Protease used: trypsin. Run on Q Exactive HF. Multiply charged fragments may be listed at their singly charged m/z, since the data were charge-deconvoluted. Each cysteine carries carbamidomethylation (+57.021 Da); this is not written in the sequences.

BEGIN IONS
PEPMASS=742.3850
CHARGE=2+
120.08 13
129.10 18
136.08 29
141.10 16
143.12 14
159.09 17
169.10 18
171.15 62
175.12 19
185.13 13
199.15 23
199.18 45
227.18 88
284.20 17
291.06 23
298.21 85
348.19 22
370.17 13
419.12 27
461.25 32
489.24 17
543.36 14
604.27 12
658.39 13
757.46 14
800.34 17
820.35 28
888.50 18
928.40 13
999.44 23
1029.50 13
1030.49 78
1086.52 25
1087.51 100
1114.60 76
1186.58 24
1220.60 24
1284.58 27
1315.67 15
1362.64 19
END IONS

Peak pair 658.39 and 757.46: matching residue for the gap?
They sit 99.07 apart, and that matches valine (V) (residue mass 99.07).

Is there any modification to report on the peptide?
No, none.

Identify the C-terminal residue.
Arginine (R)

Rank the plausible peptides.
  APSNPEMVDLIAAR [secure]

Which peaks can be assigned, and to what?
mz,ion
141.10,a2
169.10,b2
175.12,y1
298.21,int. LIA
370.17,b4
543.36,y5
658.39,y6
757.46,y7
888.50,y8
1114.60,y10
1220.60,b12-H2O
1315.67,y12

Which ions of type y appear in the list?
y1, y5, y6, y7, y8, y10 and y12.

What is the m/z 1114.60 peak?
Peak m/z 1114.60 -> y10: the last 10 residues (PEMVDLIAAR), charge 1+.